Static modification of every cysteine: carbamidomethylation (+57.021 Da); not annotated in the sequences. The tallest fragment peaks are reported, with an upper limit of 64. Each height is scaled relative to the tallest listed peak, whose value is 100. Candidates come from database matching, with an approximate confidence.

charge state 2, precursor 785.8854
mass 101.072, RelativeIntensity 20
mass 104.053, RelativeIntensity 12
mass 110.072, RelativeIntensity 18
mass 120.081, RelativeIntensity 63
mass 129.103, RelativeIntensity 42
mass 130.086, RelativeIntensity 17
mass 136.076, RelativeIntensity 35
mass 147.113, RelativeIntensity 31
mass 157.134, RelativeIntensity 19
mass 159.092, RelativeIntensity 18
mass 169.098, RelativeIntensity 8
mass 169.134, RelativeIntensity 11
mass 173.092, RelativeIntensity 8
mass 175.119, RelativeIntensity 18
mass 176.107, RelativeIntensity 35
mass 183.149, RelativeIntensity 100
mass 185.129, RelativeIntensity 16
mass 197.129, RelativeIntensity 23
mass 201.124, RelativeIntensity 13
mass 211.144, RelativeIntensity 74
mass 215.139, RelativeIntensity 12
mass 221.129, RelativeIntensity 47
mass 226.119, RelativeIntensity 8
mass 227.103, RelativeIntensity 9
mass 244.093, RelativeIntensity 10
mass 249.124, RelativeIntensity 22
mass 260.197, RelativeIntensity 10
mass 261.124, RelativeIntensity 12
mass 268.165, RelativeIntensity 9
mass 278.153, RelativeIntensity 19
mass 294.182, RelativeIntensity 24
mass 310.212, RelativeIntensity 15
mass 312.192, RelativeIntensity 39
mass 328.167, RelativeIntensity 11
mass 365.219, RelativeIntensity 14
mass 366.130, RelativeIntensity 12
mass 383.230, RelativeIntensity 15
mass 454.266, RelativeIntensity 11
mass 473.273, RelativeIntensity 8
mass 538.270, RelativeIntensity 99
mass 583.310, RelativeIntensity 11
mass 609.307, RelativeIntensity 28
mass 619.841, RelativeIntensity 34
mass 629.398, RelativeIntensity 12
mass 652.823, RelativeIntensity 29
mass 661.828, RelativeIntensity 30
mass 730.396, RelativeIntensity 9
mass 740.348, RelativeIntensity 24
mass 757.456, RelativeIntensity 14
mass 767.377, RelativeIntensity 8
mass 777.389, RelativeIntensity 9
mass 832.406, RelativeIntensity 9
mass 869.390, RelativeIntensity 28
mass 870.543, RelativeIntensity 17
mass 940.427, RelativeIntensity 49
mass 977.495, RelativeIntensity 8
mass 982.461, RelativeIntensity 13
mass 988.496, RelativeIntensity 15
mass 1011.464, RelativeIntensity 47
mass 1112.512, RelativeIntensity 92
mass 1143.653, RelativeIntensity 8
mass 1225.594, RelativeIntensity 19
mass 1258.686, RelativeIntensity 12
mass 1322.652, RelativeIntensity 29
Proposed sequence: FTPLTAAEMAPYMK
P(correct): 99%
PTMs: none; Formula: C72H111N15O20S2; Error: -0.6 ppm; Protein match: Integrator complex subunit 1 (INTS1, Q8N201); Observed mass: 1569.756 Da
Fragment assignments:
ion	m/z
Imm-M	104.05
Imm-F	120.08
y1-H2O	129.10
y1-NH3	130.09
Imm-Y	136.08
y1	147.11
AP internal	169.10
TA internal	173.09
PL-CO internal	183.15
LT-H2O internal	197.13
PL internal	211.14
LT internal	215.14
a2	221.13
b2	249.12
y2-NH3	261.12
y2	278.15
TPL-H2O internal	294.18
TPL internal	312.19
b3-H2O	328.17
PLTA internal	383.23
PLTAA internal	454.27
y4	538.27
PLTAAE internal	583.31
y5	609.31
y12-H2O^2	652.82
y12^2	661.83
y6	740.35
y7	869.39
y8	940.43
y9	1011.46
y10	1112.51
y11	1225.59
y12	1322.65

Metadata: Organism: Homo sapiens. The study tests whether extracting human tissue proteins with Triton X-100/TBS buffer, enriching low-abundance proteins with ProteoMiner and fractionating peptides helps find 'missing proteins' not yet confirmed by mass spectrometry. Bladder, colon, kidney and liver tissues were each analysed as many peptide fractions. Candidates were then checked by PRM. Experimental condition: material: bladder tissue; method: LC-MS/MS, Q Exactive HF. The fragments were produced by HCD.